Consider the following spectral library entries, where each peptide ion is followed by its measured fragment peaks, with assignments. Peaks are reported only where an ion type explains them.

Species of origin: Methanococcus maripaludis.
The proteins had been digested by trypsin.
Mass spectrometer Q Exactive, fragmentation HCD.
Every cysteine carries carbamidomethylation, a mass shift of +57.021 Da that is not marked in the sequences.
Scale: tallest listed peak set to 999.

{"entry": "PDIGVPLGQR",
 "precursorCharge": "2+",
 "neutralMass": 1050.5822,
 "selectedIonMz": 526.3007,
 "mzs": [954.539, 839.512, 726.428, 669.406, 570.337, 553.311, 482.262, 473.284, 454.267, 396.225, 383.194, 365.183, 360.200, 355.199, 343.174, 326.172, 298.177, 286.139, 285.672, 229.119, 213.088, 211.145, 201.124, 186.088, 185.093, 183.150, 175.120, 171.113, 158.093, 86.097],
 "intensities": [135, 244, 477, 75, 999, 84, 45, 27, 187, 20, 200, 27, 38, 40, 21, 121, 44, 27, 37, 53, 744, 18, 90, 12, 195, 31, 93, 16, 11, 127],
 "annotation": ["y9", "y8", "y7", "y6", "y5", "y5-NH3", "b5", "y4", "a5", "int PLGQ", "b4", "b4-H2O", "y3", "a4", "y3-NH3", "b3", "a3", "int DIG", "y5++", "int DI", "b2", "int PL", "int DI-CO", "int GQ", "a2", "int PL-CO", "y1", "int IG", "y1-NH3", "Imm-L/I"]}
Posterior probability: 99%